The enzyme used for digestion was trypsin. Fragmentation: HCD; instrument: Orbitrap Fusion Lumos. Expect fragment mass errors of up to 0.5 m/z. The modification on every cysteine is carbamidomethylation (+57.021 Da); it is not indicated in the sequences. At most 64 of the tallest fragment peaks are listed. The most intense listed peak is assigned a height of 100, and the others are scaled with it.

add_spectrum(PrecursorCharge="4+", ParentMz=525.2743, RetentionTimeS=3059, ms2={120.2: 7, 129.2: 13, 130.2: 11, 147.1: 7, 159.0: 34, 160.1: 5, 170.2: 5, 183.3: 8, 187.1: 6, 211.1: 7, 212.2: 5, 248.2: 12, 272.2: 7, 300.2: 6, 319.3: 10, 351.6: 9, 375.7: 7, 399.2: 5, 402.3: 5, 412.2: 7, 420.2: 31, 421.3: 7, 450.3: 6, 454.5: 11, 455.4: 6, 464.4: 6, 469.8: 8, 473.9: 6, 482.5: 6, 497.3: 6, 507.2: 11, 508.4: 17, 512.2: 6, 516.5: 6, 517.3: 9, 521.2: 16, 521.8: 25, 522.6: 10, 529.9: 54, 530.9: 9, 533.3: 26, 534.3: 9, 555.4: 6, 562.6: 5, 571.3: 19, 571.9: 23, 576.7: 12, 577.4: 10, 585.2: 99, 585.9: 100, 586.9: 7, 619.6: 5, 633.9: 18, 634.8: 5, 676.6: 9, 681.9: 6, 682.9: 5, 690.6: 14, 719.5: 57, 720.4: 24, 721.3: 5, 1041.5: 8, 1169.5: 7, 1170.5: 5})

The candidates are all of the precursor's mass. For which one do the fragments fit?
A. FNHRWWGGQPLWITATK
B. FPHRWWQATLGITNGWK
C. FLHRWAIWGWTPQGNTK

Which one? A, FNHRWWGGQPLWITATK. Matched b and y ions by option: 18 for A, 5 for B and 3 for C.

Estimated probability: 99%
Fragment assignments: 129.2 = y(1)-H2O, 147.1 = y(1), 159.0 = immonium W, 248.2 = y(2), 319.3 = y(3), 399.2 = b(3), 402.3 = y(4)-H2O, 420.2 = y(4), 421.3 = y(4) 13C, 464.4 = b(6)++, 533.3 = y(5), 534.3 = y(5) 13C, 555.4 = b(4), 585.2 = b(9)++, 633.9 = b(10)++, 690.6 = b(11)++, 719.5 = y(6), 720.4 = y(6) 13C, 1041.5 = b(8), 1169.5 = b(9), 1170.5 = b(9) 13C